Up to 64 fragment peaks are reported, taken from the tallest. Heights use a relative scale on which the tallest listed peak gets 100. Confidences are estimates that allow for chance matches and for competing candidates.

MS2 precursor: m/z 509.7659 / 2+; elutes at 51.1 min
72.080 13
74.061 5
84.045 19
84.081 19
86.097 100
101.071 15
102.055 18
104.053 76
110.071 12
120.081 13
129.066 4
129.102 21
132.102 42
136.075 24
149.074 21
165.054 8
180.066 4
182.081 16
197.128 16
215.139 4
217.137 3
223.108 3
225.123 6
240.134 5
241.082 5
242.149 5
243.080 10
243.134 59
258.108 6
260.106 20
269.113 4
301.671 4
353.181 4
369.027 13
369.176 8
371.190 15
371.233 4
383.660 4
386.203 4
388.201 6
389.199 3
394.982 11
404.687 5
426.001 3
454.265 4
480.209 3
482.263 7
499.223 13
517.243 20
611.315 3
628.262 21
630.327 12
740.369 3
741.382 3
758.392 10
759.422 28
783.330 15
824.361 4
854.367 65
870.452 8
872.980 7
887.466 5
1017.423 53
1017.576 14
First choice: MQKEIQEL [firm, 99%]
PTMs: none
Precursor mass error: +0.8 ppm
Matched intensity: 52%
Cleavages seen: 6 of 7
From protein: Homologous-pairing protein 2 homolog (PSMC3IP, Q9P2W1)
Protein positions: 126-133
What each peak is: y(1) at 132.102 | y(3) at 389.199 | y(6) at 759.422 | b(2) at 260.106 | b(3) at 388.201 | b(4) at 517.243 | b(5) at 630.327 | b(6) at 758.392 | y(2)-H2O at 243.134 | y(3)-H2O at 371.190 | y(7)-NH3 at 870.452 | b(2)-NH3 at 243.080 | b(6)-H2O at 740.369 | int. IQ at 242.149 | int. QE at 258.108 | int. QKE at 386.203 | imm E-H2O at 84.045 | imm K-NH3 at 84.081 | imm L/I at 86.097 | imm Q at 101.071 | imm E at 102.055 | imm M at 104.053

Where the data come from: The specimen is from Homo sapiens. Sample details: extract: MHC class I immunoprecipitated peptides. The peptides were analyzed without enzymatic digestion. Recorded on orbitrap.